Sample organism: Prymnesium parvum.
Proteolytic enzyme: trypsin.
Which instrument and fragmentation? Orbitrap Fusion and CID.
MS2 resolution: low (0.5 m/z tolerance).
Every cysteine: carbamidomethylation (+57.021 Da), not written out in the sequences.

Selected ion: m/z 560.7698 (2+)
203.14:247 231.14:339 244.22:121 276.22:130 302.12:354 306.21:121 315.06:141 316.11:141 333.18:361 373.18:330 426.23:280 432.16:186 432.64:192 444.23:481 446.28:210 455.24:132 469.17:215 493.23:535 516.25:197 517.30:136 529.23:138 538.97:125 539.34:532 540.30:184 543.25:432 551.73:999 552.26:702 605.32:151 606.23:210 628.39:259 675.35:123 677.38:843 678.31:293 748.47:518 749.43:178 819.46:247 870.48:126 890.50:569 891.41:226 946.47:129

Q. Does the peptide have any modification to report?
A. Nope.

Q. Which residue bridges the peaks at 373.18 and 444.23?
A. The gap amounts to 71.05; the matching residue is alanine (A) at residue mass 71.04.

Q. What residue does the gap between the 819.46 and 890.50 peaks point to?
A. Difference 71.04, in line with alanine (A) (residue mass 71.04).

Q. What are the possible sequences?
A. TEAAALACGTR 99%

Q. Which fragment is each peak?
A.
m/z 276.22: y2
m/z 333.18: y3
m/z 493.23: y4
m/z 677.38: y6
m/z 748.47: y7
m/z 819.46: y8
m/z 890.50: y9
m/z 231.14: b2
m/z 302.12: b3
m/z 373.18: b4
m/z 444.23: b5
m/z 628.39: b7
m/z 946.47: b10
m/z 426.23: b5-H2O
m/z 539.34: b6-H2O
m/z 203.14: a2
m/z 551.73: precursor-H2O++
m/z 540.30: b6-H2O M+1
m/z 678.31: y6 M+1
m/z 749.43: y7 M+1
m/z 891.41: y9 M+1

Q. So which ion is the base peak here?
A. At m/z 551.73: precursor-H2O++, corresponding to the whole peptide after loss of water.

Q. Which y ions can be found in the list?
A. y2, y3, y4, y6, y7, y8 and y9.

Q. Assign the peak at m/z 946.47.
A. Peak at m/z 946.47, assigned b10: the first 10 residues (TEAAALACGT), charge 1+.

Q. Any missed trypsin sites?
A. Count: 0.